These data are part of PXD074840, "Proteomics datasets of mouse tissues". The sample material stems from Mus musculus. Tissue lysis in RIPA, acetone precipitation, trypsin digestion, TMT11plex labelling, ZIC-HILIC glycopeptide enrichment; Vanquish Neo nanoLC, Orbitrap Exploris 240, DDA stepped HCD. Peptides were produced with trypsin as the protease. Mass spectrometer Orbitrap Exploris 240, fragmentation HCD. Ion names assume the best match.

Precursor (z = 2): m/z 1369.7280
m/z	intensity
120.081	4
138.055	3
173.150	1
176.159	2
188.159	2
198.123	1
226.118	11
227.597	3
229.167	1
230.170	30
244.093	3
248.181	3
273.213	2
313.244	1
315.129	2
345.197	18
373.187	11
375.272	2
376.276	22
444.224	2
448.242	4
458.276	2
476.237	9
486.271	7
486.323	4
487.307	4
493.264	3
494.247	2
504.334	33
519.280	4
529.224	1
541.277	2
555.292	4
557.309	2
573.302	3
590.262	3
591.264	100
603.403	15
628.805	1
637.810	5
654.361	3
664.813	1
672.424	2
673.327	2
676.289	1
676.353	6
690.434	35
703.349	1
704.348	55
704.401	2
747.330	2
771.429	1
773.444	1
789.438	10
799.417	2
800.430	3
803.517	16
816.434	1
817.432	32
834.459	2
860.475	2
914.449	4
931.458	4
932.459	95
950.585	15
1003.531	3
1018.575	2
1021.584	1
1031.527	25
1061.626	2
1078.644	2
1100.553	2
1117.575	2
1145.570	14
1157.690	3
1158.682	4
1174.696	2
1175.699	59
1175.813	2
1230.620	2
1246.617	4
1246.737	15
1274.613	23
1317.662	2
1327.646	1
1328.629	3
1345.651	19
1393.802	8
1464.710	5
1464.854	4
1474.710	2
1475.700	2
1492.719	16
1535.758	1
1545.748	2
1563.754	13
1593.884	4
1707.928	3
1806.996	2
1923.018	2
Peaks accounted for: y1 +K(+229.16) (376.28), y2 +Q (504.33), y3 +V (603.40), y4 +S (690.43), y5 +L (803.52), y6 +F (950.59), y7 +Q (1078.64), y8 +P (1175.70), y9 +A (1246.74), y10 +F (1393.80), y12 +EA (1593.88), y13 +N (1707.93), y14 +V (1807.00), b1 +(+229.16)-D (345.20), b2 +M (476.24), b3 +D (591.26), b4 +L (704.35), b5 +I (817.43), b6 +D (932.46), b7 +V (1031.53), b8 +N (1145.57), b9 +E (1274.61), b10 +A (1345.65), b11 +F (1492.72), b12 +A (1563.75), y2-H2O (486.32), y2-NH3 (487.31), y4-H2O (672.42), y7-NH3 (1061.63), y8-H2O (1157.69), y8-NH3 (1158.68), b5-H2O (799.42), b6-H2O (914.45), b10-H2O (1327.65), b10-NH3 (1328.63), b11-H2O (1474.71), b11-NH3 (1475.70), b12-H2O (1545.75), a2 (448.24), a4 (676.35), a5 (789.44), a7 (1003.53), a8 (1117.58), a9 (1246.62), a10 (1317.66), a12 (1535.76), PQ-CO internal (198.12), PQ internal (226.12), NE internal (244.09), NEA internal (315.13), PQF internal (373.19), FAPQ internal (444.22), PQFL internal (486.27), PQFLS internal (573.30), imm(F) (120.08), tag ion (230.17)
Likeliest peptide: (+229.16)-DMDLIDVNEAFAPQFLSVQK(+229.16)
How sure: 99%
Modifications: a TMT 6/10/11-plex tag on the N-terminus and a TMT 6/10/11-plex tag on K20
Molecular formula: C118[13C]8H198N26[15N]2O37S
Precursor mass error: +0.4 ppm
Intensity explained: 89%
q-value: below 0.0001
Protein's organism: Mus musculus